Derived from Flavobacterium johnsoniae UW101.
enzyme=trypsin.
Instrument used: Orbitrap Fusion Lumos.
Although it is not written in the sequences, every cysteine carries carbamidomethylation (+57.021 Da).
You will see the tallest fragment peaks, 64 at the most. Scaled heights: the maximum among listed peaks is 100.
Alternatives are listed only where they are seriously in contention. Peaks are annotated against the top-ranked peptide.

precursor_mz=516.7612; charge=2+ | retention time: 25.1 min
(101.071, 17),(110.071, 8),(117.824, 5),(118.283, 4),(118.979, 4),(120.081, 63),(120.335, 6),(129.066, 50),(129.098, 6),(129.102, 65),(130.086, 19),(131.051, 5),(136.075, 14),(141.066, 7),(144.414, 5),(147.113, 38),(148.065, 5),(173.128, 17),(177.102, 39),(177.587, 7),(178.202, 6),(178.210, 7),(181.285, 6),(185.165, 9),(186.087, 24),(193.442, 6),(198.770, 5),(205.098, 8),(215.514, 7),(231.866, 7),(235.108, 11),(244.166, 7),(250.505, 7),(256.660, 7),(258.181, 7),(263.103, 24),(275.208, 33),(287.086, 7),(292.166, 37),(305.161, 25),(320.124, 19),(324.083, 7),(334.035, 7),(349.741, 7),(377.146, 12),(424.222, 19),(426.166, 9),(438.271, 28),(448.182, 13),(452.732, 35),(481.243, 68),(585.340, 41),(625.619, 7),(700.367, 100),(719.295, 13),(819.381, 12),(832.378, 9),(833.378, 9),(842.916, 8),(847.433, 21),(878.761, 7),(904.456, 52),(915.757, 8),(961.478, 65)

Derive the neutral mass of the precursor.
A neutral mass of 1031.508 Da follows from (m/z − 1.00728) × 2.

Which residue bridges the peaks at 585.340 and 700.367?
A gap of 115.027 fits aspartate (D), residue mass 115.027.

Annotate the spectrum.
| m/z | ion |
|---|---|
| 700.367 | y5+ |
| 481.243 | y8++ |
| 961.478 | y8+ |
| 129.102 | y1-H2O+ |
| 120.081 | immonium F |
| 904.456 | y7+ |
| 129.066 | b2+ |
| 585.340 | y4+ |
| 177.102 | int(GF-CO) |
| 147.113 | y1+ |
| 292.166 | int(YK) |
| 452.732 | y7++ |
| 275.208 | y2+ |
| 438.271 | y3+ |
| 263.103 | int(FD) |
| 186.087 | b3+ |
| 847.433 | y6+ |
| 130.086 | y1-NH3+ |
| 320.124 | int(GFD) |
| 424.222 | y6++ |
| 101.071 | a2+ |
| 136.075 | immonium Y |
| 448.182 | b5+ |
| 377.146 | int(GGFD) |
| 235.108 | int(FD-CO) |
| 426.166 | int(DFY) |
| 205.098 | int(GF) |
| 258.181 | y2-NH3+ |

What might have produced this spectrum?
AGGFDFYKK
Match probability: 99%

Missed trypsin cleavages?
n = 1; after K8.

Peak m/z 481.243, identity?
The ion y8++ gives the peak at m/z 481.243; it corresponds to the last 8 residues (GGFDFYKK), charge 2+.

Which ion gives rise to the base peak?
That's y5+ at m/z 700.367, in other words the last 5 residues (DFYKK), charge 1+.